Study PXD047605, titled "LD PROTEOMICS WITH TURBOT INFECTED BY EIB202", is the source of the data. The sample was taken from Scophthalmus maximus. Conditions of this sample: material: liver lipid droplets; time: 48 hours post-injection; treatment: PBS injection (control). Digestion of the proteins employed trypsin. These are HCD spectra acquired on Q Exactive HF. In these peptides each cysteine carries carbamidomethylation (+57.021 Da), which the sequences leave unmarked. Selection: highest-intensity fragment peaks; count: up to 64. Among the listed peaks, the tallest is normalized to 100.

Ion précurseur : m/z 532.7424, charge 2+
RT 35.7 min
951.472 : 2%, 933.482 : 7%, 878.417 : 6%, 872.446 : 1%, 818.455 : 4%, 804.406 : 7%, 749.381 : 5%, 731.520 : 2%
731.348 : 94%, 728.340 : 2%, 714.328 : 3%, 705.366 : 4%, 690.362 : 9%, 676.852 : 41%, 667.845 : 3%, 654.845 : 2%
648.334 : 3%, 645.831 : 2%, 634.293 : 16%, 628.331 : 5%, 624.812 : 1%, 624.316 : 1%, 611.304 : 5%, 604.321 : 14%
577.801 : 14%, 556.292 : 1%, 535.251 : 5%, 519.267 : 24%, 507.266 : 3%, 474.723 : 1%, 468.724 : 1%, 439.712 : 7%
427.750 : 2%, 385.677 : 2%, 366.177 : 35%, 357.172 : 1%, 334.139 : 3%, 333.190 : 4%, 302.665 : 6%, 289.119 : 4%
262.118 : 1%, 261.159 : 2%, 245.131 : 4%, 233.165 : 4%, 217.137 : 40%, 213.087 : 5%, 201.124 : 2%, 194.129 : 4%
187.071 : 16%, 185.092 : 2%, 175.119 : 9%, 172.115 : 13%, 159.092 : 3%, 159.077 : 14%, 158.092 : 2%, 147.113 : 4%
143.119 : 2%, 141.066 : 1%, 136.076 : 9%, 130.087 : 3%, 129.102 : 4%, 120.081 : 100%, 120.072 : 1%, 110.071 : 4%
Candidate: DAFPDWSAR, 99%
Modifications: none
Molecular formula: C48H65N13O15
Share of listed intensity explained: 57%
Cleavages seen: 6 of 8
Order not fixed by the main ion series: D1-A2, S7-A8
Fragment ions:
175.119 y1
333.190 y3
519.267 y4
634.293 y5
731.348 y6
366.177 y6^2
878.417 y7
439.712 y7^2
187.071 b2
334.139 b3
158.092 y1-NH3
714.328 y6-NH3
357.172 y6-H2O^2
159.077 a2
185.092 int PD-CO
213.087 int PD
120.081 imm. F
159.092 imm. W